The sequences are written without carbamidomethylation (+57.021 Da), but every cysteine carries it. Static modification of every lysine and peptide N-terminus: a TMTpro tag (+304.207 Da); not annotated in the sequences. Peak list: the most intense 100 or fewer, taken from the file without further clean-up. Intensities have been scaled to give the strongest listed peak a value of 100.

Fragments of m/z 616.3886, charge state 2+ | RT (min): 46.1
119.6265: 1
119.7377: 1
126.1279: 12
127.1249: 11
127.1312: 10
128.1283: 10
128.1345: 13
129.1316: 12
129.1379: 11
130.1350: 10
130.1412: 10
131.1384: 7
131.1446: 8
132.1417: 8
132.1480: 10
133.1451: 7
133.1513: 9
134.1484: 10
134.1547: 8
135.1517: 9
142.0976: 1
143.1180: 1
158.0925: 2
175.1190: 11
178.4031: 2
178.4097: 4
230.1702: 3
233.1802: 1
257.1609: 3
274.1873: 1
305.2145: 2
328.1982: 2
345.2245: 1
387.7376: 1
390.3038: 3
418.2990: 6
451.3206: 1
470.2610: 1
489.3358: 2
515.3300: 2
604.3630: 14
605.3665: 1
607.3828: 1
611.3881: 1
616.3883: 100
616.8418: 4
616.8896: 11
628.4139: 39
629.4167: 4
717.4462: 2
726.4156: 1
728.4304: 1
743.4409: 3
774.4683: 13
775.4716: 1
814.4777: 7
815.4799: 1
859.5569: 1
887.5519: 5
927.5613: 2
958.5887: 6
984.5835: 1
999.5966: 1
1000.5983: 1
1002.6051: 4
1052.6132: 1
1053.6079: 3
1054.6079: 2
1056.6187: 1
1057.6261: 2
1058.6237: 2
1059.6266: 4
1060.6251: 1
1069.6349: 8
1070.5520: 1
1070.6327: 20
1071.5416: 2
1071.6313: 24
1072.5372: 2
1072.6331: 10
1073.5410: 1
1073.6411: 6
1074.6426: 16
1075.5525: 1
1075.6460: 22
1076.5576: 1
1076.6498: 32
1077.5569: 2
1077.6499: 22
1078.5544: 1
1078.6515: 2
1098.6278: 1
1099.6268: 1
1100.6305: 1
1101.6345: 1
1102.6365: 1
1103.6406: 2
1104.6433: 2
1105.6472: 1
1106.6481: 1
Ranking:
  IADLGLAVR, confident, 99%
Modified residues: only the fixed ones
Monoisotopic mass: 1230.7621 Da
Share of listed intensity explained: 64%
Bond coverage: 8 of 8
Fragment annotation:
m/z 175.1190: y1 +R
m/z 274.1873: y2 +V
m/z 345.2245: y3 +A
m/z 515.3300: y5 +GL
m/z 628.4139: y6 +L
m/z 743.4409: y7 +D
m/z 814.4777: y8 +A
m/z 418.2990: b1 +I
m/z 489.3358: b2 +A
m/z 604.3630: b3 +D
m/z 717.4462: b4 +L
m/z 774.4683: b5 +G
m/z 887.5519: b6 +L
m/z 958.5887: b7 +A
m/z 158.0925: y1-NH3
m/z 257.1609: y2-NH3
m/z 328.1982: y3-NH3
m/z 611.3881: y6-NH3
m/z 726.4156: y7-NH3
m/z 390.3038: a1
m/z 859.5569: a6
m/z 607.3828: precursor-H2O++
m/z 616.3883: precursor++
m/z 305.2145: intact tag
m/z 126.1279: reporter
m/z 127.1249: reporter
m/z 127.1312: reporter
m/z 128.1283: reporter
m/z 128.1345: reporter
m/z 129.1316: reporter
m/z 129.1379: reporter
m/z 130.1350: reporter
m/z 130.1412: reporter
m/z 131.1384: reporter
m/z 131.1446: reporter
m/z 132.1417: reporter
m/z 132.1480: reporter
m/z 133.1451: reporter
m/z 133.1513: reporter
m/z 134.1484: reporter
m/z 134.1547: reporter
m/z 135.1517: reporter
m/z 605.3665: b3 isotope
m/z 616.8896: precursor++ isotope
m/z 629.4167: y6 isotope
m/z 775.4716: b5 isotope
m/z 815.4799: y8 isotope

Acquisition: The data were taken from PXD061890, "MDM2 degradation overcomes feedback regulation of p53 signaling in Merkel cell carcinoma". Sample source (organism): Homo sapiens. Proteins were cut into peptides with trypsin. Measured on Orbitrap Fusion Lumos (HCD).